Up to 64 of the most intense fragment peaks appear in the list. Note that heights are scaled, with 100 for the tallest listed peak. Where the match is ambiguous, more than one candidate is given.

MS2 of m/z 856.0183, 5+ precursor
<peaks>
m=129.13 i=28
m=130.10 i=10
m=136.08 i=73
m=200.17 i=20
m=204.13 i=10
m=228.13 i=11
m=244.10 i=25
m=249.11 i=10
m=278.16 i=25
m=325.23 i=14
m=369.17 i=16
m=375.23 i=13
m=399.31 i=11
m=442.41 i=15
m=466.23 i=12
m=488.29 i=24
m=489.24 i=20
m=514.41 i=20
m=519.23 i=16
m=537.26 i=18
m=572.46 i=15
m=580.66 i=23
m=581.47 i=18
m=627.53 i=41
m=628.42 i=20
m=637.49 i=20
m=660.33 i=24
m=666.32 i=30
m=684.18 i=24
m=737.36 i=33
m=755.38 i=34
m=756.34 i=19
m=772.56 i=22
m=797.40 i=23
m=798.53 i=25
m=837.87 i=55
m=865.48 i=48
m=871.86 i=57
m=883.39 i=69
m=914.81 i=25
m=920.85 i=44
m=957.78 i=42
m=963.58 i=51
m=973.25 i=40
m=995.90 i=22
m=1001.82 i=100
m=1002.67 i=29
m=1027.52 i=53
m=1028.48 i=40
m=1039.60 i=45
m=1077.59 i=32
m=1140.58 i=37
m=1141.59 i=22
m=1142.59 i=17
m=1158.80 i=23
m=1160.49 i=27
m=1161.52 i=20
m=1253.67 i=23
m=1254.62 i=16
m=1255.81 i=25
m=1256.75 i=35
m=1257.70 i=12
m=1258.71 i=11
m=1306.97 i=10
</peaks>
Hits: {"EGAAHAFAQYNLDQFTPVKIEGYEDQVLITEHGDLGNGK as its M+1 isotope": "weak", "EGAAHAFAQYNLDQFTPVKIEGYEDQ[+0.9840]VLITEHGDLGNGK": "very weak", "EGAAHAFAQYNLDQ[+0.9840]FTPVKIEGYEDQVLITEHGDLGNGK": "very weak"}
Peak annotations (top candidate): 204.13 = y2, 375.23 = y4, 488.29 = y5, 660.33 = y7, 797.40 = y8, 399.31 = y8^2+, 1027.52 = y10, 514.41 = y10^2+, 1140.58 = y11, 1253.67 = y12, 627.53 = y12^2+, 798.53 = y15^2+, 973.25 = y18^2+, 772.56 = y21^3+, 837.87 = y23^3+, 1306.97 = y24^2+, 871.86 = y24^3+, 920.85 = y25^3+, 963.58 = y26^3+, 1001.82 = y27^3+, 1039.60 = y28^3+, 1077.59 = y29^3+, 466.23 = b5, 537.26 = b6, 684.18 = b7, 755.38 = b8, 883.39 = b9, 442.41 = b9^2+, 1160.49 = b11, 637.49 = b12^2+, 129.13 = y1-H2O, 519.23 = b6-H2O, 666.32 = b7-H2O, 737.36 = b8-H2O, 136.08 = Imm-Y, 756.34 = b8 M+1, 1028.48 = y10 M+1, 1141.59 = y11 M+1, 1161.52 = b11 M+1, 1254.62 = y12 M+1

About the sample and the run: The analysed material came from Mus musculus. Sample details: strain: TX1072 female embryonic stem cell line or derived clone; material: embryonic stem cell nuclear extract; extract: anti-FLAG immunoprecipitation, on-bead digest. Digestion was done with trypsin. Recorded with HCD fragmentation (instrument: Orbitrap Fusion). Fragment tolerance: 0.5 m/z.